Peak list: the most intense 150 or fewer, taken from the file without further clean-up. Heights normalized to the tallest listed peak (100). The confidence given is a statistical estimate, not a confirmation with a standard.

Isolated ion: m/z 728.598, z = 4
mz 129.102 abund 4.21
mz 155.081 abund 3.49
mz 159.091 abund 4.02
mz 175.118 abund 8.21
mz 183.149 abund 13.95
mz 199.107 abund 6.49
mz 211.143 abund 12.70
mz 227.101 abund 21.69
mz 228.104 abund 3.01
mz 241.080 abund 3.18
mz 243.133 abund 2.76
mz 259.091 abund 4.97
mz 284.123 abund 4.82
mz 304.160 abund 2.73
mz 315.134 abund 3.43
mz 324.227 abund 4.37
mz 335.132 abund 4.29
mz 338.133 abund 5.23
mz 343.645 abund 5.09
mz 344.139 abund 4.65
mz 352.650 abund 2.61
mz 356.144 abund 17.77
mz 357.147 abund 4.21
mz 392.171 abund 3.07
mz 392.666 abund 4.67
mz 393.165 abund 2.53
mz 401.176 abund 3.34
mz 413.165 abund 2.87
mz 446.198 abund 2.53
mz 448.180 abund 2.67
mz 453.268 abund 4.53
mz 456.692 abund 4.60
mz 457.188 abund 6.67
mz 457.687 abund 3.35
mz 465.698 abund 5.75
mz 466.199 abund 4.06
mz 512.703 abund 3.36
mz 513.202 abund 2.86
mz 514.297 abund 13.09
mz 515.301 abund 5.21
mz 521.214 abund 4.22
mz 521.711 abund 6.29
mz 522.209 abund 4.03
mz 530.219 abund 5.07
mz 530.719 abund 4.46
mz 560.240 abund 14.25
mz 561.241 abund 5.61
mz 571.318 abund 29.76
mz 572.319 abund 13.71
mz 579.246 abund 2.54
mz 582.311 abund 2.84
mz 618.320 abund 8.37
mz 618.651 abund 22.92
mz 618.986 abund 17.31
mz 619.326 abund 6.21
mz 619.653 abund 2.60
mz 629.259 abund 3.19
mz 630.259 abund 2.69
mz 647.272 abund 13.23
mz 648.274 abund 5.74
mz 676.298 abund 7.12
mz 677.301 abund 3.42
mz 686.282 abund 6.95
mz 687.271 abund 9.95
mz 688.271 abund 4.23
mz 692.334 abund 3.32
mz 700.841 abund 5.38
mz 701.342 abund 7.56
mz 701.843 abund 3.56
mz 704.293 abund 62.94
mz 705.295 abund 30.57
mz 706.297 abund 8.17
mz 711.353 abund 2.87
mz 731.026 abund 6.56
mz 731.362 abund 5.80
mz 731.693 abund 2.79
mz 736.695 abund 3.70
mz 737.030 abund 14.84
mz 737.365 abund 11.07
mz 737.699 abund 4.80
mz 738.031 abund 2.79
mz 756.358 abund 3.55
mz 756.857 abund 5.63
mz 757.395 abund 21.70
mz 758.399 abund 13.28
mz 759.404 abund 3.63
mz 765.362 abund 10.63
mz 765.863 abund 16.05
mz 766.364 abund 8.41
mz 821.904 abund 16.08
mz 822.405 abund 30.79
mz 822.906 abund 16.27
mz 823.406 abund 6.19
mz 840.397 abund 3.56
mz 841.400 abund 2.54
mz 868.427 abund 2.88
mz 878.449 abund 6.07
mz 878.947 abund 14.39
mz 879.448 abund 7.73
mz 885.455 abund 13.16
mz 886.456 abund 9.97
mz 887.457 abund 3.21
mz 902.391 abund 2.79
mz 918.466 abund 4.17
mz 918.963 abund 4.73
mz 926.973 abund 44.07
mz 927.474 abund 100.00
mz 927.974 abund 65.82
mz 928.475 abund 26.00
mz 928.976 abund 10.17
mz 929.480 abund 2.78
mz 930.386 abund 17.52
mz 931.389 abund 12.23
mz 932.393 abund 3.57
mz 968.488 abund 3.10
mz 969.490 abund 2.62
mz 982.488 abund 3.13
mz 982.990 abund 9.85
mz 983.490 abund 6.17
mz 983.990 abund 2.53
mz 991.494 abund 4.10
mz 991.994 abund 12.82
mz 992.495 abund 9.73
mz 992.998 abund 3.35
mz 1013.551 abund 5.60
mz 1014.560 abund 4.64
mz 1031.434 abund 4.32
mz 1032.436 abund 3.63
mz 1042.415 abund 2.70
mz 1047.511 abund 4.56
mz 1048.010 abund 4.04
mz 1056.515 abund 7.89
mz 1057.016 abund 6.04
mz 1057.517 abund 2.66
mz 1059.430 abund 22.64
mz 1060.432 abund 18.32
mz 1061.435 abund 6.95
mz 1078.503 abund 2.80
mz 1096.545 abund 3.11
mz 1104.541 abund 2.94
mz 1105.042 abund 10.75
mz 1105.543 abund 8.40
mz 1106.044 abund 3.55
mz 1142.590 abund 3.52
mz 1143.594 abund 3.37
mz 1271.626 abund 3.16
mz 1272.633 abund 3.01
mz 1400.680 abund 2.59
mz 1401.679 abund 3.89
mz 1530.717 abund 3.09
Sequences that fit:
1. SRDSNSGPEEPLLEEEEKQWGPLER	near certain
Modifications: none; Calculated monoisotopic mass: 2910.3632 Da; Intensity explained: 65%; Bond coverage: 20 of 24; Taxon: Homo sapiens; Precursor neutral mass: 2910.363 Da; Stretches of unproven order: S1-S4, P22-L23
Matched peaks: 155.08 (int GP), 159.09 (W immonium), 175.12 (y1), 183.15 (int PL-CO), 199.11 (int PE-CO), 211.14 (int PL), 227.10 (int PE), 228.10 (int PE+i), 241.08 (int EE-H2O), 243.13 (int LE), 259.09 (int EE), 284.12 (int GPE), 304.16 (y2), 315.13 (b6-H2O^2), 324.23 (int PLL), 338.13 (int PEE-H2O), 343.65 (b7-H2O^2), 344.14 (b7-NH3^2), 352.65 (b7^2), 356.14 (int PEE), 357.15 (int PEE+i), 392.17 (b8-H2O^2), 392.67 (b8-NH3^2), 393.17 (b8-NH3^2+i), 401.18 (b8^2), 413.17 (int GPEE), 446.20 (b4), 453.27 (int EPLL), 456.69 (b9-H2O^2), 457.19 (b9-NH3^2), 457.69 (b9-NH3^2+i), 465.70 (b9^2), 466.20 (b9^2+i), 514.30 (y4), 515.30 (y4+i), 521.21 (b10-H2O^2), 521.71 (b10-NH3^2), 522.21 (b10-NH3^2+i), 530.22 (b10^2), 530.72 (b10^2+i), 560.24 (b5), 561.24 (b5+i), 571.32 (y5), 572.32 (y5+i), 582.31 (int PLLEE), 618.32 (y15^3), 629.26 (b6-H2O), 630.26 (b6-H2O+i), 647.27 (b6), 648.27 (b6+i), 676.30 (a7), 677.30 (a7+i), 686.28 (b7-H2O), 687.27 (b7-NH3), 688.27 (b7-NH3+i), 692.33 (y11-NH3^2), 700.84 (y11^2), 701.34 (y11^2+i), 701.84 (y11^2+2i), 704.29 (b7), 705.30 (b7+i), 706.30 (b7+2i), 711.35 (int PLLEEE), 736.70 (y18^3), 757.40 (y6), 758.40 (y6+i), 759.40 (y6+2i), 765.36 (y12^2), 765.86 (y12^2+i), 766.36 (y12^2+2i), 821.90 (y13^2), 822.41 (y13^2+i), 822.91 (y13^2+2i), 823.41 (y13^2+3i), 868.43 (y7-NH3), 878.45 (y14^2), 885.46 (y7), 886.46 (y7+i), 887.46 (y7+2i), 902.39 (a9), 918.47 (y15-NH3^2), 918.96 (y15-NH3^2+i), 926.97 (y15^2), 930.39 (b9), 931.39 (b9+i), 932.39 (b9+2i), 982.49 (y16-H2O^2), 991.49 (y16^2), 1013.55 (y8), 1014.56 (y8+i), 1031.43 (a10), 1032.44 (a10+i), 1047.51 (y17-NH3^2), 1048.01 (y17-NH3^2+i), 1059.43 (b10), 1060.43 (b10+i), 1061.44 (b10+2i), 1104.54 (y18^2), 1142.59 (y9), 1143.59 (y9+i), 1271.63 (y10), 1272.63 (y10+i), 1400.68 (y11), 1401.68 (y11+i)

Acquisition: In terms of species, the sample is from Homo sapiens. The peptides result from digestion with trypsin. Precursor fragmentation: HCD.